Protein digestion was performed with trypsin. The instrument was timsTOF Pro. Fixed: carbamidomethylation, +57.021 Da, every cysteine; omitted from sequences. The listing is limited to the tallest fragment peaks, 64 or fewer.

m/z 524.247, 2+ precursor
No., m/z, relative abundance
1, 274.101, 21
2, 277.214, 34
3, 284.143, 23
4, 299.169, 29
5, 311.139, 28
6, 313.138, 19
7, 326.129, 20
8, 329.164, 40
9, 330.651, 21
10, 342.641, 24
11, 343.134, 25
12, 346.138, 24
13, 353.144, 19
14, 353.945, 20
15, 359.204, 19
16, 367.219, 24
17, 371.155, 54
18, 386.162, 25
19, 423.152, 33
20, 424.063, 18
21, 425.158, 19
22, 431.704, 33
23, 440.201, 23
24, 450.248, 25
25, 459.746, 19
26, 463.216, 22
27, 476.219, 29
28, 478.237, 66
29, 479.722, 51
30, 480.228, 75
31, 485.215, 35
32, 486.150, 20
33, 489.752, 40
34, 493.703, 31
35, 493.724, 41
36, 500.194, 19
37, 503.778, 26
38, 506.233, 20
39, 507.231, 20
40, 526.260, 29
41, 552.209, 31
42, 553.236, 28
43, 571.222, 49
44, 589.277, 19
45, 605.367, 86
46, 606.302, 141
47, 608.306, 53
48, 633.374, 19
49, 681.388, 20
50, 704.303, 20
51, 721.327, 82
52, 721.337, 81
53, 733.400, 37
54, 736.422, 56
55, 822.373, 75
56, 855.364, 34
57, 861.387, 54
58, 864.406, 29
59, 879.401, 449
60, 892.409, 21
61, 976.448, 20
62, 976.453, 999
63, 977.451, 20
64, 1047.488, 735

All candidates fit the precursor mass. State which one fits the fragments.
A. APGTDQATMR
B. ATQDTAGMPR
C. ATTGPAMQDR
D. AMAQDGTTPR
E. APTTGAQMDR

Option A: APGTDQATMR. Totals of matched b and y ions: 7 for A, 1 for B, 1 for C, 1 for D and 3 for E.

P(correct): 0.99
Fragment matches: y9 (976.453); parent (1047.488); y8 (879.401); y5 (606.302); y6 (721.327); y7 (822.373); y4 (478.237); y8-H2O (861.387); int. PGTD (371.155); y9-H2O++ (479.722); b9-H2O (855.364); y8++ (440.201); int. GTD (274.101); y9 M+1 (977.451); y6-NH3 (704.303); y5-NH3 (589.277)